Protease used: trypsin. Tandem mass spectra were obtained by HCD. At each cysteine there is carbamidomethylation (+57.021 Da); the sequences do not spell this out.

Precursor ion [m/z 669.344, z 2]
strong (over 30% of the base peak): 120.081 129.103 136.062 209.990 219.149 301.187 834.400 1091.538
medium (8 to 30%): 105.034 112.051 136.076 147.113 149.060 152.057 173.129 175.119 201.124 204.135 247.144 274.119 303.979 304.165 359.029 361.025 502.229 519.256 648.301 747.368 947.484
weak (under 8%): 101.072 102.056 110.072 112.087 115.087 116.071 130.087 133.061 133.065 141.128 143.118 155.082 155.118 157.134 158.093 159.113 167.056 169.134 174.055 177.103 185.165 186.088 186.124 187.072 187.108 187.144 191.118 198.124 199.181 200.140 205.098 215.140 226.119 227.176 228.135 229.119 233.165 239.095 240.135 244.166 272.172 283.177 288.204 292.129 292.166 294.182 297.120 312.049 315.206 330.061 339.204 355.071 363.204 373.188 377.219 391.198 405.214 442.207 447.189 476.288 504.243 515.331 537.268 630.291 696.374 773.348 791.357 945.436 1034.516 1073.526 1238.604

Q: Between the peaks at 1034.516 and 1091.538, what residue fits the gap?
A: The step is 57.022; glycine (G) has residue mass 57.021 and matches it.

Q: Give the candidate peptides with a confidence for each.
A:
1) VFGSLSVEW(+31.99)PGK | probable

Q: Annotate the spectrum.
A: 102.056 is E immonium | 120.081 is F immonium | 129.103 is y1-H2O+ | 130.087 is y1-NH3+ | 147.113 is y1+ | 155.082 is int. PG | 173.129 is int. SL-CO | 177.103 is int. FG-CO | 186.124 is y2-H2O+ | 187.108 is y2-NH3+ | 201.124 is int. SL | 204.135 is y2+ | 205.098 is int. FG | 219.149 is a2+ | 229.119 is int. VE | 247.144 is b2+ | 274.119 is int. FGS-H2O | 283.177 is y3-H2O+ | 292.129 is int. FGS | 301.187 is y3+ | 304.165 is b3+ | 363.204 is a4+ | 373.188 is b4-H2O+ | 391.198 is b4+ | 405.214 is int. FGSL | 447.189 is int. VEW(+31.99) | 502.229 is y4-NH3+ | 519.256 is y4+ | 537.268 is y10-H2O++ | 630.291 is y5-H2O+ | 648.301 is y5+ | 747.368 is y6+ | 834.400 is y7+ | 947.484 is y8+ | 1034.516 is y9+ | 1073.526 is y10-H2O+ | 1091.538 is y10+ | 1238.604 is y11+

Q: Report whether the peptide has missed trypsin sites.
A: None were missed.

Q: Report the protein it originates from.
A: Cytoplasmic polyadenylation element-binding protein 1 (Cpeb1, P70166), residues 332 to 343.

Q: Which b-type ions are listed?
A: b2, b3 and b4.

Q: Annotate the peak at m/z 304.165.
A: The peak at m/z 304.165 is assigned to b3+, which represents the first 3 residues (VFG), charge 1+.